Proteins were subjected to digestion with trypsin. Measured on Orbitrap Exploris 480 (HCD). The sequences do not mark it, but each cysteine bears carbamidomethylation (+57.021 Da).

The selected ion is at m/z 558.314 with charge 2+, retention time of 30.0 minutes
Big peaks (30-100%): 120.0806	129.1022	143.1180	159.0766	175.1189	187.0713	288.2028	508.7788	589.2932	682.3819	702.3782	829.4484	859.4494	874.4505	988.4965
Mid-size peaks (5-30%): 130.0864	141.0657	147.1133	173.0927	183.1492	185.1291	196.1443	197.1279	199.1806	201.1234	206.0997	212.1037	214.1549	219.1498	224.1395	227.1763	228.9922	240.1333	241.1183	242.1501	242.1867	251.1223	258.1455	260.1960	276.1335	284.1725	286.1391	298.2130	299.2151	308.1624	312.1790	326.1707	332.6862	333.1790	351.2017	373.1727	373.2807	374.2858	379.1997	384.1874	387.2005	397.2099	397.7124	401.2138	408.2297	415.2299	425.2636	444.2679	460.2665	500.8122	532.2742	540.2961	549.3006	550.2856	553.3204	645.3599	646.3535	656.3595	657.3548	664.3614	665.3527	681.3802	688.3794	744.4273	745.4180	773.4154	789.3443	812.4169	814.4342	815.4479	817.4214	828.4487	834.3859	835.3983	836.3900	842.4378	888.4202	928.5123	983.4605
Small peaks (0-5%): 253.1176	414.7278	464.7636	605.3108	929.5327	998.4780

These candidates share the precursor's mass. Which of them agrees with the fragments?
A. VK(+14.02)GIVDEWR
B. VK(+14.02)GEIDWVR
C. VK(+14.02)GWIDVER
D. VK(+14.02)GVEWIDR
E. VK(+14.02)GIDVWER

B, which is VK(+14.02)GEIDWVR. Matching b and y ions: 5 for A, 9 for B, 5 for C, 5 for D and 5 for E.

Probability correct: 90%
Annotated peaks:
175.1189 → y(1)
242.1867 → b(2)
460.2665 → y(3)
508.7788 → y(8)(2+)
656.3595 → b(6)
688.3794 → y(5)
817.4214 → y(6)
842.4378 → b(7)
874.4505 → y(7)